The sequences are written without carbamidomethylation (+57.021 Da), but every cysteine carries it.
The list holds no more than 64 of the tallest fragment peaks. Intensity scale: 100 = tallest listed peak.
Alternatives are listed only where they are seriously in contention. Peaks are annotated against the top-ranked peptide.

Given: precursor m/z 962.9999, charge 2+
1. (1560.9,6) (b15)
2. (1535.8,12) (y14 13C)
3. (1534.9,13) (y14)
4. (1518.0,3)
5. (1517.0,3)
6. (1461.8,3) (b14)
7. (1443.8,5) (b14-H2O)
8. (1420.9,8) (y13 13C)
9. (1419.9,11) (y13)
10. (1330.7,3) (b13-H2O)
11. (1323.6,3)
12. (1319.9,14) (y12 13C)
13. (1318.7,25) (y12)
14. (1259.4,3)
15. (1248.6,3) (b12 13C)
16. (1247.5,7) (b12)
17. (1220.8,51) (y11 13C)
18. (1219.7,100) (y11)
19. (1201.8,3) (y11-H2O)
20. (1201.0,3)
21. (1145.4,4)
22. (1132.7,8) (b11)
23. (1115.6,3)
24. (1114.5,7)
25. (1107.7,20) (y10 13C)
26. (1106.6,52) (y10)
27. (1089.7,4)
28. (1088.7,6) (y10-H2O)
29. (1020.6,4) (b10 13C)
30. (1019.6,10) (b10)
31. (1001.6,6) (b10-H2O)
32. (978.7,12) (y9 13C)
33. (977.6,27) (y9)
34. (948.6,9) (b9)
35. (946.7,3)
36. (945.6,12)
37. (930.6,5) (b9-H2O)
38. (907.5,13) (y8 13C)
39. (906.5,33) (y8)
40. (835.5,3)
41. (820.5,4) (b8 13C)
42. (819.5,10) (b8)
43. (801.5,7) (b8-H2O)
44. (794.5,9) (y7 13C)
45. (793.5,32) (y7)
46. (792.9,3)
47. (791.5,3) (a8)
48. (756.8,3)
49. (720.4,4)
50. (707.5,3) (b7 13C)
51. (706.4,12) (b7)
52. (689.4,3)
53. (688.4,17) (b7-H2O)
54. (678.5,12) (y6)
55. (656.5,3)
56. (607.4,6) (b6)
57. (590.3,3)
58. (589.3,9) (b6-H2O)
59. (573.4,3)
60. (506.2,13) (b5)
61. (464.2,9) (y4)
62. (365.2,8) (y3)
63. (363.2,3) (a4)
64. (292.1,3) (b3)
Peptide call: YGAVDTVIEAIDTIVMSK (confidence 99%)
Calculated monoisotopic mass: 1923.9863 Da | Precursor mass error: -0.6 ppm | Intensity explained: 90% | Bond coverage: 12 of 17 | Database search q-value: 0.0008 | Protein: Ribitol-5-phosphate cytidylyltransferase 2 (tarI2, P65176) | Protein's organism: Staphylococcus aureus | Observed mass: 1923.985 Da

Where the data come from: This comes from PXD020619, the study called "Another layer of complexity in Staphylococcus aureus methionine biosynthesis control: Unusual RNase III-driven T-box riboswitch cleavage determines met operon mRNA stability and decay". Material from Staphylococcus aureus subsp. aureus str. Newman was analysed. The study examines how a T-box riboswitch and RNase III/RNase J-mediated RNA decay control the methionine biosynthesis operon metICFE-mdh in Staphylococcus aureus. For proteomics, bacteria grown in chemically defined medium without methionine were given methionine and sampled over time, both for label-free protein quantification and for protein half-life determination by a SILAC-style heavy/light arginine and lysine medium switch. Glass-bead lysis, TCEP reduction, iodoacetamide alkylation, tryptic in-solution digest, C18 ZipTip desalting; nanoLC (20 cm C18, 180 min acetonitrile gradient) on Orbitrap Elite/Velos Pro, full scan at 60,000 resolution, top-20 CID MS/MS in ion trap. Experimental condition: strain: Newman; material: cells; medium: chemically defined medium without methionine; treatment: methionine addition after methionine deprivation; dose: 10 mM methionine. Digestion of the proteins employed trypsin. Fragment m/z values are accurate only to about 0.5.